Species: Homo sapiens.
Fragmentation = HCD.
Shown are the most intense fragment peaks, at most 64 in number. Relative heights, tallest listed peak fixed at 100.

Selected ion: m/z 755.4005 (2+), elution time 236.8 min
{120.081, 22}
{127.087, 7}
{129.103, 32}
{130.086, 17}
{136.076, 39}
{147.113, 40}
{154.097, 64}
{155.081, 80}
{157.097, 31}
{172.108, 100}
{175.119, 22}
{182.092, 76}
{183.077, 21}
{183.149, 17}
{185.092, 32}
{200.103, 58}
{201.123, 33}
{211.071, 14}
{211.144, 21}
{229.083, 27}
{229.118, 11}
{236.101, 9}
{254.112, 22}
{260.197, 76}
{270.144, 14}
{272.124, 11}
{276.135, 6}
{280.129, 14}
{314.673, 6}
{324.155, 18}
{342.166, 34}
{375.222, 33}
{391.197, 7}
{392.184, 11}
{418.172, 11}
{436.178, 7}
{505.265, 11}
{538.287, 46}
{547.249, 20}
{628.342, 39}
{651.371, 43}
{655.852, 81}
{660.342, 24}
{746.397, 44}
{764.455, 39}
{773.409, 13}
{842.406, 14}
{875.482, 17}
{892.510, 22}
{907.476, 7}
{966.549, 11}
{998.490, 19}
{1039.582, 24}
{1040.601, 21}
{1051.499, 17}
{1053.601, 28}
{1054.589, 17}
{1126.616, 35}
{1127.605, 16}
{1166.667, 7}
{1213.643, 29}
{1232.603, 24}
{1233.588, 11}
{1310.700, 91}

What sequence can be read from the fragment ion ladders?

The uncharged mass of the precursor at m/z 755.4005 (2+) is 1508.786 Da.

Beginning at water plus a proton (19.018), read the y ions from the C-terminus:
y1 147.113: +128.095 = K
y2 260.197: +113.084 = L/I
y3 375.222: +115.025 = D
y4 538.287: +163.065 = Y
y5 651.371: +113.084 = L/I
y6 764.455: +113.084 = L/I
y7 892.510: +128.055 = Q
y8 1039.582: +147.072 = F
y9 1126.616: +87.034 = S
y10 1213.643: +87.027 = S
y11 1310.700: +97.057 = P
End of the y ladder to MH+: 199.09 = a gap, perhaps A + Q

Together the steps give {199.09}PSSFQLLYDLK, with each open stretch written as its mass. Any L could be I.

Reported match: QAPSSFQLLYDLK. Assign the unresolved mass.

QA accounts for the 199.09 gap (calc. 199.096).
Its calculated mass is 1508.787 Da, and the precursor gives 1508.786.

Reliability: 0.99
Ions assigned:
172.108,a2
1310.700,y11
655.852,y11(2+)
182.092,b2-H2O
260.197,y2
200.103,b2
538.287,y4
746.397,p-H2O(2+)
651.371,y5
147.113,y1
764.455,y6
136.076,imm. Y
1126.616,y9
201.123,int DL-CO
375.222,y3
129.103,y1-H2O
185.092,int PS
157.097,int PS-CO
1213.643,y10
1039.582,y8
1232.603,b11-H2O
892.510,y7
254.112,int PSS-H2O
120.081,imm. F
183.077,b2-NH3
547.249,int PSSFQ
130.086,y1-NH3
875.482,y7-NH3
280.129,b3-NH3
842.406,b8-NH3
272.124,int PSS
392.184,int LYD
229.118,int DL
1233.588,b11-NH3
505.265,int LLYD
276.135,int FQ